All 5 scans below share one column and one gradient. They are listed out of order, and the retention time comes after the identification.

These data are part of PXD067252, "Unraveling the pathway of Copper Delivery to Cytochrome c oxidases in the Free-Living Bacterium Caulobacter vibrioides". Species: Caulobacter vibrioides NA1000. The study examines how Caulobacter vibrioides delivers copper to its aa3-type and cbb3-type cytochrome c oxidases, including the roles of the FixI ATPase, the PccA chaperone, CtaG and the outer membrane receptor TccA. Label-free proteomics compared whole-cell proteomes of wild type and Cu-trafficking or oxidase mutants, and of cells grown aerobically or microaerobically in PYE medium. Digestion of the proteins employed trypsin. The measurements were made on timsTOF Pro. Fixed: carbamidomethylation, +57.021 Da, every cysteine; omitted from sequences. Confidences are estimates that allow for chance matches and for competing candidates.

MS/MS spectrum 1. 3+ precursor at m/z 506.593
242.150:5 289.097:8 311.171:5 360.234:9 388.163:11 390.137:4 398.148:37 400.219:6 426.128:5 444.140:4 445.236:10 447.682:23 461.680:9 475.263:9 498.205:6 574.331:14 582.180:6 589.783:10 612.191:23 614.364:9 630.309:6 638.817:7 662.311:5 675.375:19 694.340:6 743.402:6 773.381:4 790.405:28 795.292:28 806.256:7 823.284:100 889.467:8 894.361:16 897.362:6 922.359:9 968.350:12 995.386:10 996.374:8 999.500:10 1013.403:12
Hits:
  LQVCQVDTVDGRK (confident, 99%)
Peak annotations: {"360.234": "y3", "475.263": "y4", "574.331": "y5", "675.375": "y6", "790.405": "y7", "889.467": "y8", "445.236": "y8++", "638.817": "y11++", "242.150": "b2", "773.381": "y7-NH3", "630.309": "y11-NH3++", "694.340": "y12-NH3++", "388.163": "internal QVC"}
Elution time: 23.3 minutes

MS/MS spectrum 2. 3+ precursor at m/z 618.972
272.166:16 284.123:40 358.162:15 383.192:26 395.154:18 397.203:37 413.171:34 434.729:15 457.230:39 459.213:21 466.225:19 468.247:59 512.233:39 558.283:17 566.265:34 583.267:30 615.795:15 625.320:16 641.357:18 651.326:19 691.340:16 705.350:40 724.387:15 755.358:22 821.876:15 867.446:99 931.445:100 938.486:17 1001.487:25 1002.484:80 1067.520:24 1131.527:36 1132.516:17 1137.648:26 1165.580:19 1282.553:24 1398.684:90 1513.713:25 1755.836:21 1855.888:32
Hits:
  VLEDPAVEAPEFVHM(ox)R (confident, 99%)
Peak annotations: {"459.213": "y3", "558.283": "y4", "705.350": "y5", "931.445": "y7", "466.225": "y7++", "1002.484": "y8", "1131.527": "y9", "566.265": "y9++", "615.795": "y10++", "1398.684": "y12", "1513.713": "y13", "821.876": "y14++", "1755.836": "y15", "457.230": "b4", "625.320": "b6", "724.387": "b7", "641.357": "y5-CH4SO", "867.446": "y7-CH4SO", "938.486": "y8-CH4SO", "1067.520": "y9-CH4SO", "284.123": "internal DPA", "358.162": "internal LED", "383.192": "internal DPAV", "468.247": "internal PAVEA"}
Elution time: 34.8 minutes

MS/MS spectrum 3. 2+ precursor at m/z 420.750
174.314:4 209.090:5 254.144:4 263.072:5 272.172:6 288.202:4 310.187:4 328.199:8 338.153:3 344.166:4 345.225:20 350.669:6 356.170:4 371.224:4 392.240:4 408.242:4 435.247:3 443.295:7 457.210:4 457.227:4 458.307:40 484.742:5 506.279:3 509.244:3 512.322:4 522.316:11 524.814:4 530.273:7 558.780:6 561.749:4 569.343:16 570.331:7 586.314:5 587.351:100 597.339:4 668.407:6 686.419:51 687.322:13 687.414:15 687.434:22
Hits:
  GPVELGLR (confident, 99%)
Peak annotations: {"288.202": "y2", "345.225": "y3", "458.307": "y4", "587.351": "y5", "686.419": "y6", "392.240": "y7++", "328.199": "y3-NH3", "569.343": "y5-H2O", "570.331": "y5-NH3", "668.407": "y6-H2O"}
Elution time: 30.0 minutes

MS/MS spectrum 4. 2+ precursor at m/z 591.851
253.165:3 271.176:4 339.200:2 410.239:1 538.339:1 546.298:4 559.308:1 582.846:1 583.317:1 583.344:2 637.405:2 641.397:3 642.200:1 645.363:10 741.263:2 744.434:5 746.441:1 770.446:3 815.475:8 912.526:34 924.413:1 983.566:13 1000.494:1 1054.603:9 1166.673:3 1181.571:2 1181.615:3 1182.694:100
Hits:
  KAAPAVVNVASR (confident, 99%)
Peak annotations: {"546.298": "y5", "645.363": "y6", "744.434": "y7", "815.475": "y8", "912.526": "y9", "983.566": "y10", "1054.603": "y11", "271.176": "b3", "538.339": "b6", "637.405": "b7", "253.165": "b3-H2O", "582.846": "prec-H2O++", "583.344": "prec-NH3++", "1182.694": "prec", "339.200": "internal APAV"}
Elution time: 20.1 minutes

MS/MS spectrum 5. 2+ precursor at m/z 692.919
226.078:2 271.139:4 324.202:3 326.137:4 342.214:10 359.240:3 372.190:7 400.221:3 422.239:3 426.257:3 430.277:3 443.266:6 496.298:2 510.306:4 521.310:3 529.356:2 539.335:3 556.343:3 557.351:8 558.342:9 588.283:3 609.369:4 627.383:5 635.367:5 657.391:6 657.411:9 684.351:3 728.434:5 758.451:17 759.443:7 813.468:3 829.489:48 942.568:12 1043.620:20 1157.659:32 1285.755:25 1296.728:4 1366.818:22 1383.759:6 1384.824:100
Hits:
  VKNTLATVQALAR (confident, 99%)
Peak annotations: {"359.240": "y3", "430.277": "y4", "558.342": "y5", "657.411": "y6", "758.451": "y7", "829.489": "y8", "942.568": "y9", "1043.620": "y10", "1157.659": "y11", "1285.755": "y12", "342.214": "b3", "443.266": "b4", "556.343": "b5", "627.383": "b6", "728.434": "b7", "324.202": "b3-H2O", "609.369": "b6-H2O", "1384.824": "prec", "400.221": "internal NTLA"}
Elution time: 31.0 minutes